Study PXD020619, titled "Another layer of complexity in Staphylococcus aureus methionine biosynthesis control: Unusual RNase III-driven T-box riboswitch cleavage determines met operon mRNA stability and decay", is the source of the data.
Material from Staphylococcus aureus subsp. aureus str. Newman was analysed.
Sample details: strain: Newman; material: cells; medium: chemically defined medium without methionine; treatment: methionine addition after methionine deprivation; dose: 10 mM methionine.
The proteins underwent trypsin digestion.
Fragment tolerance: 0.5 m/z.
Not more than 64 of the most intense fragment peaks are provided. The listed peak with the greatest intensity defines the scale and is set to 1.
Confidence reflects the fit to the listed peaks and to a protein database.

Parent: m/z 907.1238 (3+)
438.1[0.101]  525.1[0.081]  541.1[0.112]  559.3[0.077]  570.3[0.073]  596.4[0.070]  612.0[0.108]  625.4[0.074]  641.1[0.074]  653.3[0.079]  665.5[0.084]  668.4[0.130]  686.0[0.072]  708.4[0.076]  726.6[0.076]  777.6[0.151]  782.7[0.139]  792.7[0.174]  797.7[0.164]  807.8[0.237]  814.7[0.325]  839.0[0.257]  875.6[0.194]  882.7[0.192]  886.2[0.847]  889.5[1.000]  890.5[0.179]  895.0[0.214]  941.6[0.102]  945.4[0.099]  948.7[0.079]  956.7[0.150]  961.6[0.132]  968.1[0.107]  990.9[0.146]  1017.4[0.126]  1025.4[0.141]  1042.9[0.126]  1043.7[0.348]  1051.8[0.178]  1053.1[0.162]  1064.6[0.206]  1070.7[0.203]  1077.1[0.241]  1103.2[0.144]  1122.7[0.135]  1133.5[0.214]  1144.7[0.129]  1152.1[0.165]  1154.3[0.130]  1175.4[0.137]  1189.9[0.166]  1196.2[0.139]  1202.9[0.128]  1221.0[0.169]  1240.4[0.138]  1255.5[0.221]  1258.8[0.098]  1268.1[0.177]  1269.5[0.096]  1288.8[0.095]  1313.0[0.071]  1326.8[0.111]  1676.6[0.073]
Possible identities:
1. IQQQGLDLQTYFQISGQDETQLR[+10.0083] - leaning
Ions assigned: {"1043.7": "y9", "839.0": "b14++", "882.7": "b15++", "1268.1": "b22++", "956.7": "y8", "782.7": "b13++", "1175.4": "y20++", "668.4": "b6", "1202.9": "b21-H2O++", "1288.8": "b11"}